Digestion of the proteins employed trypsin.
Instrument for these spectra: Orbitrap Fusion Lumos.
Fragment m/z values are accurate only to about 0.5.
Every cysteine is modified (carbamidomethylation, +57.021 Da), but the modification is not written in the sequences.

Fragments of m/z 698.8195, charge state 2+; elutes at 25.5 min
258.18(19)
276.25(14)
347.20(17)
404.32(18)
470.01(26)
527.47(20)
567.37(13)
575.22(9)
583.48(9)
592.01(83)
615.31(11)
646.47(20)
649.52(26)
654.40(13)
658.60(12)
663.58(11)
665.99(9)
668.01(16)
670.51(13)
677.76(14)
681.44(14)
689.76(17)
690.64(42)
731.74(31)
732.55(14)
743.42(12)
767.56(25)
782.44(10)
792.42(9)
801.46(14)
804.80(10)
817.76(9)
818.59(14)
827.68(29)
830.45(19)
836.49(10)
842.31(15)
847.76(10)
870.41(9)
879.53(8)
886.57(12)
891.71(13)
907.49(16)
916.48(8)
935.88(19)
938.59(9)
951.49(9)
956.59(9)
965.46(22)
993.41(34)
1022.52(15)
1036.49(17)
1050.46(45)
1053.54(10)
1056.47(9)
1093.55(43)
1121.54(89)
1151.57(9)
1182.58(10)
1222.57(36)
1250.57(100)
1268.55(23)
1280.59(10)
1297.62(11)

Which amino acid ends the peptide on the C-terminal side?
It is lysine (K).

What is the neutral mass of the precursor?
1395.624 Da. Working: subtract the proton mass 1.00728 from the m/z, then multiply by 2.

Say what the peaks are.
y2-H2O+ 258.18
y2+ 276.25
y3+ 347.20
y4+ 404.32
y8++ 470.01
y9++ 527.47
y5+ 567.37
y10++ 592.01
b5+ 615.31
y11++ 649.52
y6+ 654.40
precursor-H2O++ 689.76
b6+ 743.42
y7+ 782.44
b7+ 830.45
y8+ 938.59
a8+ 965.46
b8+ 993.41
a9+ 1022.52
y9-NH3+ 1036.49
b9+ 1050.46
y9+ 1053.54
a10+ 1093.55
b10+ 1121.54
y10+ 1182.58
a11+ 1222.57
b11+ 1250.57
y11-NH3+ 1280.59
y11+ 1297.62

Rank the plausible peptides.
VDEDRQSYGAEK (confidence 99%)

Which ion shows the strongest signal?
The identity of the m/z 1250.57 peak is b11+: the first 11 residues (VDEDRQSYGAE), charge 1+.

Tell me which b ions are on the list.
b5, b6, b7, b8, b9, b10 and b11.